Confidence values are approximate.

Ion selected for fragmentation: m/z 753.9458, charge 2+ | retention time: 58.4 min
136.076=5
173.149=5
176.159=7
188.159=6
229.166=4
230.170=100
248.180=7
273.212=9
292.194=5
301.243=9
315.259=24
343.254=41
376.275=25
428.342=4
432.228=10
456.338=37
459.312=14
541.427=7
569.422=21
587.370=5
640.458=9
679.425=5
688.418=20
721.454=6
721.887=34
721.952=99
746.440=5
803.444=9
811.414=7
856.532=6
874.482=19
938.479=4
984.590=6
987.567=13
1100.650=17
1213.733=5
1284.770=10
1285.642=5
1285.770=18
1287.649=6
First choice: [+229.1629]-ILIADTQM[+15.9949]K[+229.1629] [almost certain]
Mods: a TMT 6/10/11-plex tag on the N-terminus, oxidation on M8 and a TMT 6/10/11-plex tag on K9; Calculated monoisotopic mass: 1505.8893 Da; Mass error: -8.1 ppm; Matched intensity: 74%; Cleavages seen: 7 of 8; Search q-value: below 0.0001; Observed mass: 1505.877 Da; Stretches of unproven order: D5-T6
Fragment annotation: 230.170 = tag ion, 315.259 = a1, 343.254 = b1, 376.275 = y1, 428.342 = a2, 456.338 = b2, 459.312 = y2-CH4SO, 541.427 = a3, 569.422 = b3, 587.370 = y3-CH4SO, 640.458 = b4, 688.418 = y4-CH4SO, 721.952 = precursor-CH4SO^2+, 803.444 = y5-CH4SO, 856.532 = b6, 874.482 = y6-CH4SO, 938.479 = y6, 984.590 = b7, 987.567 = y7-CH4SO, 1100.650 = y8-CH4SO

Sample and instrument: The material is from Equus caballus. The sample: strain: Warmblood; material: gluteus medius muscle; mixed groups: myofibrillar myopathy and control horses in one TMT10 set; extract: RIPA buffer protein extract, tryptic peptides. The digestion used trypsin. Instrument = Q Exactive HF.